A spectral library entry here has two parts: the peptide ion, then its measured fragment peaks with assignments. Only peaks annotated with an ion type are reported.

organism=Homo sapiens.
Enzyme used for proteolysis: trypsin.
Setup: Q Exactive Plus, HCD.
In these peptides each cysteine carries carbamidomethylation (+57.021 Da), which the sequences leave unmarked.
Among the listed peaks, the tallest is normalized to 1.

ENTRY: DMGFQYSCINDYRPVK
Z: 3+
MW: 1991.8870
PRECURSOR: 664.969
Peak m/z	Int.	ion
101.071	0.366	imm Q
104.053	0.116	imm M
120.081	0.597	imm F
129.102	0.223	y(1)-H2O
130.086	0.112	y(1)-NH3
133.043	0.110	imm C(cam)
136.076	0.342	imm Y
147.113	0.232	y(1)
177.102	0.266	internal GF-CO
205.097	0.160	internal GF
219.080	1.000	a(2)
247.074	0.370	b(2)
304.096	0.375	b(3)
333.156	0.147	internal GFQ
343.233	0.105	y(3)
626.314	0.213	y(10)++
662.400	0.334	y(5)
707.843	0.260	y(11)++
762.869	0.104	y(12)-H2O++
763.361	0.247	y(12)-NH3++
777.426	0.111	y(6)
873.915	0.247	y(14)++
891.470	0.359	y(7)
1004.552	0.142	y(8)
1164.582	0.120	y(9)
1251.617	0.265	y(10)
1414.665	0.129	y(11)
P(correct): 0.99